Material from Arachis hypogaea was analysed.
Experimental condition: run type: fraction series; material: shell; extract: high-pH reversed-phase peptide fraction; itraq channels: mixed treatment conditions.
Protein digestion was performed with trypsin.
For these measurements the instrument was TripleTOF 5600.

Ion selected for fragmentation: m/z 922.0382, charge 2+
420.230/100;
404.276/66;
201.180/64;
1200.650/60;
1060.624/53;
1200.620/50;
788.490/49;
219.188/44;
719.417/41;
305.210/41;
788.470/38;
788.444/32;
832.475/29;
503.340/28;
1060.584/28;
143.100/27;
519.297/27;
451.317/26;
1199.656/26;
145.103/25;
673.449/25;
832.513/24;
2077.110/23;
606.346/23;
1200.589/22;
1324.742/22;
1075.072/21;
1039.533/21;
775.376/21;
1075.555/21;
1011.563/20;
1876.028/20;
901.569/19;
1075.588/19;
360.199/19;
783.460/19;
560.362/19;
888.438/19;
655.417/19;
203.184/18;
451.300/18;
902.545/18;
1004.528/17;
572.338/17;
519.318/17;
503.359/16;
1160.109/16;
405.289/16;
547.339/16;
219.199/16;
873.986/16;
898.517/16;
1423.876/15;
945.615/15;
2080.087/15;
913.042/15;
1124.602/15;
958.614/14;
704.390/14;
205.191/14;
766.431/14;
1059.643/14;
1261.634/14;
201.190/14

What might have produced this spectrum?
[iTRAQ8plex]-DVSLLLDQGFK[iTRAQ8plex] - very strong

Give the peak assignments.
451.317 -> y1, 519.318 -> b2, 606.346 -> b3, 655.417 -> y3, 719.417 -> b4, 766.431 -> y4-NH3, 783.460 -> y4, 832.513 -> b5, 913.042 -> prec-H2O++, 1011.563 -> y6, 1060.624 -> b7